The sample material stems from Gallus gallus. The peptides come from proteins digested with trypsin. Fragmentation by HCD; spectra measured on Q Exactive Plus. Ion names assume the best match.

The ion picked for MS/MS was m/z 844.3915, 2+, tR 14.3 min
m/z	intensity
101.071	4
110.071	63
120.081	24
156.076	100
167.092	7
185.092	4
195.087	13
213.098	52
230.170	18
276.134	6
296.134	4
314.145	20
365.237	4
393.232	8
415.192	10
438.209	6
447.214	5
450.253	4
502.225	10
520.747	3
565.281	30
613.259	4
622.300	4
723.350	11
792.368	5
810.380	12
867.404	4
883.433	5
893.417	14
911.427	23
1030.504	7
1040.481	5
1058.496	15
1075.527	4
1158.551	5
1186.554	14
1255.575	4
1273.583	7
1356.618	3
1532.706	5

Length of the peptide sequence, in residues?
Residue count: 14.

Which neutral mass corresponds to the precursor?
1686.768 Da = 2 × (m/z − 1.00728).

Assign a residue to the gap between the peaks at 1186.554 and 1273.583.
A gap of 87.029 fits serine (S), residue mass 87.032.

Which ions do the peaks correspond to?
156.076: y1 +H, 213.098: y2 +G, 314.145: y3 +T, 415.192: y4 +T, 502.225: y5 +S, 393.232: b1 +[+229.1629]-Y, 450.253: b2 +G, 565.281: b3 +D, 622.300: b4 +G, 723.350: b5 +T, 810.380: b6 +S, 911.427: b7 +T, 1058.496: b8 +F, 1186.554: b9 +Q, 1273.583: b10 +S, 1532.706: b13 +TTG, 195.087: y2-H2O, 296.134: y3-H2O, 613.259: y6-NH3, 792.368: b6-H2O, 893.417: b7-H2O, 1040.481: b8-H2O, 1255.575: b10-H2O, 1356.618: b11-H2O, 365.237: a1, 883.433: a7, 1030.504: a8, 276.134: int(FQ), 101.071: immonium Q, 110.071: immonium H, 120.081: immonium F, 230.170: whole tag

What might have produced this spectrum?
[+229.1629]-YGDGTSTFQSTTGH [secure, 99%]

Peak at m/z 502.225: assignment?
The m/z 502.225 peak is y5, meaning the last 5 residues (STTGH), charge 1+.